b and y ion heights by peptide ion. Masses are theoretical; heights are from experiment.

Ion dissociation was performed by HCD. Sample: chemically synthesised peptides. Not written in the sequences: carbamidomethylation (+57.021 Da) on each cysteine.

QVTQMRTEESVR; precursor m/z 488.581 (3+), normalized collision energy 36
175.119 : 28.0 [y1]
228.134 : 3.0 [b2]
274.187 : 3.0 [y2]
329.182 : 2.0 [b3]
361.219 : 17.0 [y3]
438.730 : 12.0 [y7^2]
490.262 : 16.0 [y4]
504.251 : 38.0 [y8^2]
568.280 : 30.0 [y9^2]
588.281 : 3.0 [b5]
618.804 : 100.0 [y10^2]
619.305 : 64.0 [y5]
668.338 : 12.0 [y11^2]
720.352 : 16.0 [y6]

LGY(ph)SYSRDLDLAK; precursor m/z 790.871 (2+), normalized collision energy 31
147.113 : 54.0 [y1]
171.113 : 5.0 [b2]
218.150 : 49.0 [y2]
331.234 : 48.0 [y3]
414.142 : 15.0 [b3]
446.261 : 12.0 [y4]
501.174 : 3.0 [b4]
511.703 : 3.0 [b8^2]
559.345 : 16.0 [y5]
568.245 : 2.0 [b9^2]
625.758 : 90.0 [b10^2]
674.372 : 5.0 [y6]
682.300 : 7.0 [b11^2]
705.819 : 10.0 [y11^2]
717.819 : 6.0 [b12^2]
734.329 : 24.0 [y12^2]
830.473 : 2.0 [y7]
907.371 : 8.0 [b7]
917.505 : 10.0 [y8]
1022.398 : 27.0 [b8]
1080.568 : 6.0 [y9]
1135.482 : 13.0 [b9]
1167.600 : 8.0 [y10]
1250.509 : 100.0 [b10]
1363.593 : 30.0 [b11]
1434.630 : 34.0 [b12]
1467.652 : 2.0 [y12]

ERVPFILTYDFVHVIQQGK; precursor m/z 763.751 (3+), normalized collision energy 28
204.134 : 20.0 [y2]
332.193 : 20.0 [y3]
405.235 : 50.0 [y7^2]
460.251 : 20.0 [y4]
478.782 : 10.0 [b8^2]
528.303 : 30.0 [y9^2]
573.336 : 40.0 [y5]
617.827 : 20.0 [b10^2]
629.341 : 10.0 [b5]
672.404 : 40.0 [y6]
717.872 : 10.0 [y12^2]
742.425 : 30.0 [b6]
809.463 : 100.0 [y7]
855.509 : 30.0 [b7]
858.959 : 30.0 [b14^2]
908.531 : 20.0 [y8]
915.501 : 20.0 [b15^2]
956.556 : 10.0 [b8]
979.530 : 20.0 [b16^2]
1170.627 : 10.0 [y10]
1234.647 : 30.0 [b10]
1381.715 : 10.0 [b11]
1480.783 : 20.0 [b12]

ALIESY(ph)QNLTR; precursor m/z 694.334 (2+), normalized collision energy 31
175.119 : 22.0 [y1]
185.128 : 51.0 [b2]
276.167 : 24.0 [y2]
298.213 : 15.0 [b3]
389.251 : 12.0 [y3]
427.255 : 5.0 [b4]
481.211 : 7.0 [y7^2]
503.294 : 13.0 [y4]
545.732 : 6.0 [y8^2]
602.274 : 12.0 [y9^2]
631.352 : 14.0 [y5]
874.382 : 23.0 [y6]
961.414 : 100.0 [y7]
1090.456 : 42.0 [y8]
1203.541 : 31.0 [y9]

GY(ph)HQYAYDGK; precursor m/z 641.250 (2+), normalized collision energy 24
147.113 : 11.0 [y1]
204.134 : 92.0 [y2]
319.161 : 34.0 [y3]
438.117 : 13.0 [b3]
482.225 : 25.0 [y4]
491.225 : 76.0 [y8^2]
553.262 : 32.0 [y5]
566.176 : 36.0 [b4]
612.740 : 29.0 [y9^2]
716.325 : 28.0 [y6]
729.239 : 23.0 [b5]
800.276 : 28.0 [b6]
844.384 : 28.0 [y7]
963.340 : 11.0 [b7]
1078.367 : 100.0 [b8]
1135.388 : 9.0 [b9]

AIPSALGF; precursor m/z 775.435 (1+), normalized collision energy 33
166.086 : 4.0 [y1]
185.128 : 13.0 [b2]
223.108 : 14.0 [y2]
336.192 : 8.0 [y3]
369.213 : 69.0 [b4]
407.229 : 5.0 [y4]
440.250 : 43.0 [b5]
494.261 : 4.0 [y5]
553.334 : 6.0 [b6]
591.314 : 100.0 [y6]
610.356 : 3.0 [b7]